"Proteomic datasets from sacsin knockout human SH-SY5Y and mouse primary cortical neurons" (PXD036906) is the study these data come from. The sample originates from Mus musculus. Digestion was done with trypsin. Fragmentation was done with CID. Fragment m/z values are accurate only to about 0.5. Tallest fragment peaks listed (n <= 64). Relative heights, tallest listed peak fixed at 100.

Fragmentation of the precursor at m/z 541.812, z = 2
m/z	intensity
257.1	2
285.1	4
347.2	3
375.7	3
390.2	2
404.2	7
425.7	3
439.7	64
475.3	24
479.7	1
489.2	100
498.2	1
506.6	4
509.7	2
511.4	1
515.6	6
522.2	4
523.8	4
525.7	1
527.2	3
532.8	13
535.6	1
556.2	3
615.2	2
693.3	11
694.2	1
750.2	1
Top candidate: [TMT6plex]-VNIHGGAVS (confidence 99%)
Modifications: a TMT 6/10/11-plex tag on the N-terminus; Protein match: Acetyl-CoA acetyltransferase, mitochondrial (Acat1, Q8QZT1); Protein positions: 371-379; Observed mass: 1081.609 Da
Fragment annotation: 527.2 is y6 | 556.2 is b3 | 693.3 is b4 | 347.2 is b4++ | 375.7 is b5++ | 404.2 is b6++ | 439.7 is b7++ | 489.2 is b8++ | 532.8 is parent-H2O++ | 694.2 is b4 iso1